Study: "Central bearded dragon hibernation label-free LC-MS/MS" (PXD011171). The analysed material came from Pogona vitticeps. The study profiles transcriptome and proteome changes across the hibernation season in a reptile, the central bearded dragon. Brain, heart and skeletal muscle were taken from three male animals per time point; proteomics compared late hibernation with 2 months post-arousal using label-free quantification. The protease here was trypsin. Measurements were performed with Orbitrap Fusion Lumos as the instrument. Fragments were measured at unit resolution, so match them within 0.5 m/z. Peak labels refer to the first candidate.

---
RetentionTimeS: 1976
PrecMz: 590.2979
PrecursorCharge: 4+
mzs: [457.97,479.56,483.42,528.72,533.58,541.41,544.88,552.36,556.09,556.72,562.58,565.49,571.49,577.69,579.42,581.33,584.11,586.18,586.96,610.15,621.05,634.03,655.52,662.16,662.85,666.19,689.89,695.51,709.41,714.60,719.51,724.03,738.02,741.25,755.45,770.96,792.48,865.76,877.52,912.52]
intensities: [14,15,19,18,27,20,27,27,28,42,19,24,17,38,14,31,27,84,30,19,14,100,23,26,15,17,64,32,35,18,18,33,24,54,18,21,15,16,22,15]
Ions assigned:
precursor-H2O^4+	586.18
y10^2+	655.52
b5	662.16
y16^3+ or b16^3+	695.51
y11^2+	724.03
y17^3+	741.25
y12^2+	792.48
b7	912.52
Suggested sequence: HHEEEIHHHKEEIERLQK, probability 99%
Modifications: none
Calculated monoisotopic mass: 2357.1625 Da
Backbone bonds with an ion: 5 of 17
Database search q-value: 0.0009
Protein match: ATPase inhibitor, mitochondrial (ATP5IF1, A0A6J0V3U2)
Residues: 73-90
Taxon: Pogona vitticeps
Stretches of unproven order: H2-E5, H9-K18